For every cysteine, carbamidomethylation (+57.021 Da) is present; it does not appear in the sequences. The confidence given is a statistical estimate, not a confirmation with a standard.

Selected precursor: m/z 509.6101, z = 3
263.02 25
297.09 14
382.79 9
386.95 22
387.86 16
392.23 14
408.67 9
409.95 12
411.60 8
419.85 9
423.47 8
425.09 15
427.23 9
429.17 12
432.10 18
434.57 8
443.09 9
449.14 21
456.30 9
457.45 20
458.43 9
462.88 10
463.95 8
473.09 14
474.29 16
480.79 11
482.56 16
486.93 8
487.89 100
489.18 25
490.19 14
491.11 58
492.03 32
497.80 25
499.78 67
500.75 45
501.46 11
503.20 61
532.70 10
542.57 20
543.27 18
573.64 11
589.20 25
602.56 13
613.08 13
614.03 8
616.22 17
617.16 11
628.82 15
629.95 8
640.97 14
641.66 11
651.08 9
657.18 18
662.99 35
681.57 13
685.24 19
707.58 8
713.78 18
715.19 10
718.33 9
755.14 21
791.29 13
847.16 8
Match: EALEAVAVQLAQER (85%) / something unlisted (15%)
PTMs: none; Formula: C65H111N19O23; Monoisotopic mass: 1525.8100 Da; Precursor error: -1.0 ppm; Intensity explained: 12%; Protein's organism: Ceratopteris richardii; Measured neutral mass: 1525.808 Da
Explained peaks:
392.23  b8 2+
425.09  b4-H2O
432.10  y3
443.09  b4
456.30  b9 2+
503.20  y4
616.22  y5

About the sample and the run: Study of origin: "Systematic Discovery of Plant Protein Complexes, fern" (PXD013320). The sample originates from Ceratopteris richardii. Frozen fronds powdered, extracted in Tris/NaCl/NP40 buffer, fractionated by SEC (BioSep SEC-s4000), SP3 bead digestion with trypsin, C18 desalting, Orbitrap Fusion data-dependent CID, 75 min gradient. Experimental condition: run type: fraction series; material: frond extract; extract: native extract, size exclusion chromatography. Digestion enzyme: trypsin. Acquisition instrument: Orbitrap Fusion. Fragment m/z values are accurate only to about 0.5.